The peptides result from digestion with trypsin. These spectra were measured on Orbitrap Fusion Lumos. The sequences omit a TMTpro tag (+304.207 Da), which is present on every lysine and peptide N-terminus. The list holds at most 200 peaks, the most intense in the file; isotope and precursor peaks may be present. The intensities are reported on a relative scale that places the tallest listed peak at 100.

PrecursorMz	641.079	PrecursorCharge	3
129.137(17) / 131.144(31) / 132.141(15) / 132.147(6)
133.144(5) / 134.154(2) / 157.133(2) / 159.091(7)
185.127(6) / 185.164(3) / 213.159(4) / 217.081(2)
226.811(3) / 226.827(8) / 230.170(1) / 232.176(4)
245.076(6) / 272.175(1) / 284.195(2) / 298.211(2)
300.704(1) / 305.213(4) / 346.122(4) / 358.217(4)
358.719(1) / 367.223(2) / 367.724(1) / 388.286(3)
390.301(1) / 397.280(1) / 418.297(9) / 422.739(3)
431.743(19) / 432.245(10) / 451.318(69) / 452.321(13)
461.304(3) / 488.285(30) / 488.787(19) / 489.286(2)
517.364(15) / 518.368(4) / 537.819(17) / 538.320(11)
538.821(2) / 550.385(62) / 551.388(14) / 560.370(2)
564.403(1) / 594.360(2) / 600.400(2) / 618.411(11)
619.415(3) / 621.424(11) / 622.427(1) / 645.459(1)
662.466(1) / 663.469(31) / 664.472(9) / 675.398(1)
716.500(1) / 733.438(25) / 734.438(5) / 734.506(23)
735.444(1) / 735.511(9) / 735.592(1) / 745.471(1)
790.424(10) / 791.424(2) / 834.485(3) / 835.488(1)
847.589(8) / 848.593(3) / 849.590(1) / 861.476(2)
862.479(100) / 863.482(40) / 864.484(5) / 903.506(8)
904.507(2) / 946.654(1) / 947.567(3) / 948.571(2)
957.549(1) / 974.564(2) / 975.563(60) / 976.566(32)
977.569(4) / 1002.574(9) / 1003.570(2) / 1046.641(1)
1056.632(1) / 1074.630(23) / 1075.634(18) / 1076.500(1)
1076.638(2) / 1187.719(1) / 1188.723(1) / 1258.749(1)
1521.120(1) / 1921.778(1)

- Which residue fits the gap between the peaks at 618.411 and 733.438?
  The gap is 115.027, which matches aspartate (D), residue mass 115.027.

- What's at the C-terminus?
  It is lysine (K).

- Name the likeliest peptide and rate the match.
  LVTDELVIALVK
Confidence: secure

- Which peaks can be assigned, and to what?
  129.137 tag reporter; 131.144 tag reporter; 132.141 tag reporter; 132.147 tag reporter; 133.144 tag reporter; 134.154 tag reporter; 157.133 int IA-CO; 185.127 int IA; 185.164 int LV-CO; 213.159 int LV; 217.081 int TD; 245.076 int DE; 284.195 int VIA; 298.211 int IAL; 305.213 cleaved tag; 346.122 int TDE; 390.301 a1; 397.280 int LVIA; 418.297 b1; 451.318 y1; 452.321 y1 M+1; 517.364 b2; 518.368 b2 M+1; 550.385 y2; 551.388 y2 M+1; 600.400 b3-H2O; 618.411 b3; 619.415 b3 M+1; 645.459 y3-H2O; 663.469 y3; 664.472 y3 M+1; 716.500 y4-H2O; 733.438 b4; 734.438 b4 M+1; 734.506 y4; 735.444 b4 M+2; 735.511 y4 M+1; 834.485 a5; 835.488 a5 M+1; 847.589 y5; 848.593 y5 M+1; 849.590 y5 M+2; 862.479 b5; 863.482 b5 M+1; 864.484 b5 M+2; 946.654 y6; 947.567 a6; 948.571 a6 M+1; 957.549 b6-H2O; 975.563 b6; 976.566 b6 M+1; 977.569 b6 M+2; 1046.641 a7; 1074.630 b7; 1075.634 b7 M+1; 1076.638 b7 M+2; 1187.719 b8; 1188.723 b8 M+1; 1258.749 b9
Likely interfering peptide: GVVDDLVWLGLK (3+), giving 461.304 b2; 560.370 b3; 564.403 y2; 621.424 y3; 675.398 b4; 790.424 b5; 903.506 b6; 1002.574 b7